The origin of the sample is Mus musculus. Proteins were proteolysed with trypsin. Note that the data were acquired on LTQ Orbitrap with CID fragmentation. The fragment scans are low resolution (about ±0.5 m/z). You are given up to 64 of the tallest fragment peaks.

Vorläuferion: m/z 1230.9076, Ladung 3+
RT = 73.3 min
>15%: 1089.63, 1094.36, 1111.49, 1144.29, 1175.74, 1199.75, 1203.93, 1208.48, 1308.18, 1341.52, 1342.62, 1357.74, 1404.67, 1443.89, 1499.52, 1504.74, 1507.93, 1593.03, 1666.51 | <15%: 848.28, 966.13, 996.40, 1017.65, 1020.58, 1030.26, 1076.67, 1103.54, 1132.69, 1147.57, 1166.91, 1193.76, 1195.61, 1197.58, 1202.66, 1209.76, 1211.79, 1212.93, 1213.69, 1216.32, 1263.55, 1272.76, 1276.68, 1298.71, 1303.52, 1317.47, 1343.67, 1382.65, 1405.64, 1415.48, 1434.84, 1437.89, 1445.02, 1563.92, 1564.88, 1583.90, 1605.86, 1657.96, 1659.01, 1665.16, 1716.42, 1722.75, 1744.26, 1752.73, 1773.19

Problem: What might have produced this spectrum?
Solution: LFVFGLQGDVAEQPRPDVAFYPNYDDC[+57.0215]DSVEK
Chance of being right: 99%

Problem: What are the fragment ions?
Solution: 1341.52 [y_11+]; 1504.74 [y_12+]; 1722.75 [y_14+]; 1017.65 [y_17++]; 1208.48 [y_20++]; 1308.18 [y_22++]; 1357.74 [y_23++]; 1415.48 [y_24++]; 1443.89 [y_25++]; 1507.93 [y_26++]; 1593.03 [y_28++]; 1666.51 [y_29++]; 1111.49 [y_29+++]; 1076.67 [b_10+]; 1147.57 [b_11+]; 1276.68 [b_12+]; 1404.67 [b_13+]; 1020.58 [b_19++]; 1094.36 [b_20++]; 1175.74 [b_21++]; 1263.55 [y_21-H2O++]; 1144.29 [y_19++ or y_30+++]; 1342.62 [y_11+ isotope]; 1405.64 [b_13+ isotope]

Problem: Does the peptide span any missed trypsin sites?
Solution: The peptide contains none.

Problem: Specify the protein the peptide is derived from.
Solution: Trafficking protein particle complex subunit 9 (Trappc9, Q3U0M1), residues 115 to 146.

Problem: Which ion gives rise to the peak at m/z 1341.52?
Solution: Peak m/z 1341.52 -> y_11+: the last 11 residues (PNYDDCDSVEK), charge 1+.